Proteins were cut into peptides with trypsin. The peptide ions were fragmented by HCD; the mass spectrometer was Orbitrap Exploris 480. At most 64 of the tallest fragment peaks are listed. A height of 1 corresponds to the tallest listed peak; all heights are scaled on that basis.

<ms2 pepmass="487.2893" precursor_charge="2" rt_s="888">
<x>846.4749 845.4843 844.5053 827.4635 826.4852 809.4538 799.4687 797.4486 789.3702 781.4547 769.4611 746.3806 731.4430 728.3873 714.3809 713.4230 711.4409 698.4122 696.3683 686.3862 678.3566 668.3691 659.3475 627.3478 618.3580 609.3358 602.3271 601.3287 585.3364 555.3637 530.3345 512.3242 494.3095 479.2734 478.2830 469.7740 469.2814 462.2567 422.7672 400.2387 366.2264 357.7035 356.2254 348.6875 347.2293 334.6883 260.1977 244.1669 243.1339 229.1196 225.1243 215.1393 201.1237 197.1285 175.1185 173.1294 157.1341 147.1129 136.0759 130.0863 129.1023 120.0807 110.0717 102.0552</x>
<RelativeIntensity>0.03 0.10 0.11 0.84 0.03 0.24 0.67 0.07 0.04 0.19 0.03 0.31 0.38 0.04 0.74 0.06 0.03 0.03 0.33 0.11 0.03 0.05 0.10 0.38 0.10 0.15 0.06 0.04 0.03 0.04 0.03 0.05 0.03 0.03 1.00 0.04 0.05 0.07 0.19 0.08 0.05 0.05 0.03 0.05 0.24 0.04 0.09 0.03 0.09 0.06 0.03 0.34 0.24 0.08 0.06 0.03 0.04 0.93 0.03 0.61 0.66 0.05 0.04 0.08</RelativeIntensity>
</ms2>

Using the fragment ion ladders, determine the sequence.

The precursor sits at m/z 487.2893 with charge 2+, so the neutral mass is 972.564 Da.

Start at 19.018 (water plus a proton) and follow the y series from the C-terminus:
y1 147.1129: +128.0951 = K
y2 260.1977: +113.0848 = L/I
y3 347.2293: +87.0316 = S
y4 462.2567: +115.0274 = D
y5 618.3580: +156.1013 = R
y6 731.4430: +113.0850 = L/I
Going from the last y ion to the whole peptide (MH+): 242.13 = possibly E + L/I, or K + N

Reading the b ions from the N-terminus, with a proton (1.007) as the start:
b2 243.1339: +242.1266 = possibly E + L/I, or K + N
b4 512.3242: +269.1903 = possibly L/I + R
b5 627.3478: +115.0236 = D
b6 714.3809: +87.0331 = S
b7 827.4635: +113.0826 = L/I
From: last b ion; to: whole peptide (MH+ - H2O); difference: 128.10 = K

From these steps alone: <gap 242.1266>LRDSLK. Mass does not tell L from I, so L stands for either.

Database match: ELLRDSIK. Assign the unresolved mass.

EL accounts for the 242.1266 gap (calc. 242.127).
Calculated mass 972.560 Da; observed 972.564 Da.

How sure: 99%
Explained peaks:
m/z 102.0552: a1
m/z 129.1023: y1-H2O
m/z 130.0863: y1-NH3
m/z 147.1129: y1
m/z 173.1294: int. SI-CO
m/z 201.1237: int. SI
m/z 215.1393: a2
m/z 225.1243: b2-H2O
m/z 243.1339: b2
m/z 260.1977: y2
m/z 347.2293: y3
m/z 348.6875: b6-H2O++
m/z 366.2264: y6++
m/z 422.7672: y7++
m/z 462.2567: y4
m/z 478.2830: parent-H2O++
m/z 494.3095: b4-H2O
m/z 512.3242: b4
m/z 601.3287: y5-NH3
m/z 609.3358: b5-H2O
m/z 618.3580: y5
m/z 627.3478: b5
m/z 686.3862: a6
m/z 696.3683: b6-H2O
m/z 714.3809: b6
m/z 731.4430: y6
m/z 799.4687: a7
m/z 809.4538: b7-H2O
m/z 827.4635: b7